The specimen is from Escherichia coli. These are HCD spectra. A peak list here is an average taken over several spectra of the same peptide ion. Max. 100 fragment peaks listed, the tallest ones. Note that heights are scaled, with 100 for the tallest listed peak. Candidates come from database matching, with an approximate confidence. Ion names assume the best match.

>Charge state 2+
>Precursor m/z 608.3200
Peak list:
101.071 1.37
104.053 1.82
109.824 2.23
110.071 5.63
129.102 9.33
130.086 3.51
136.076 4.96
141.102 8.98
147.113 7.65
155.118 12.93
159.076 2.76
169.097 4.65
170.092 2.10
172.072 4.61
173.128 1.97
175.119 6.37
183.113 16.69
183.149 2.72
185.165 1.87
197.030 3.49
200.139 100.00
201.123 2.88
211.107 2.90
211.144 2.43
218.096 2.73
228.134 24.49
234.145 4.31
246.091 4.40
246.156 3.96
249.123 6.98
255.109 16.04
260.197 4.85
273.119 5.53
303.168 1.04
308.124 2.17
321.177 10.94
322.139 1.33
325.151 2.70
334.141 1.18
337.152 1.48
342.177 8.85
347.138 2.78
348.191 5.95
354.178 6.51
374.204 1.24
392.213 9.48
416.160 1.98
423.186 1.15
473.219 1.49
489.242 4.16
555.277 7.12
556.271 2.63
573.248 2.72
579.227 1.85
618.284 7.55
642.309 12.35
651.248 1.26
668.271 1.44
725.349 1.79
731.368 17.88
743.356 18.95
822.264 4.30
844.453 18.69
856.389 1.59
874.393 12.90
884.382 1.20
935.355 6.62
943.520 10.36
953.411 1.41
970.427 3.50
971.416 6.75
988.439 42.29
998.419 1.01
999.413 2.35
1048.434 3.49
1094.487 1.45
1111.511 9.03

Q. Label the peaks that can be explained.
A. 172.072 b2, 175.119 y1, 246.156 y2, 255.109 b3-H2O, 273.119 b3, 354.178 b4-H2O, 489.242 y4, 618.284 y5, 731.368 y6, 844.453 y7, 943.520 y8

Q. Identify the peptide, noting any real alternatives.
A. NGTVILENEAR
How sure: high, 99%

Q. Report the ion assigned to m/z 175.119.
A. It is y1 at m/z 175.119: the last residue (R), charge 1+.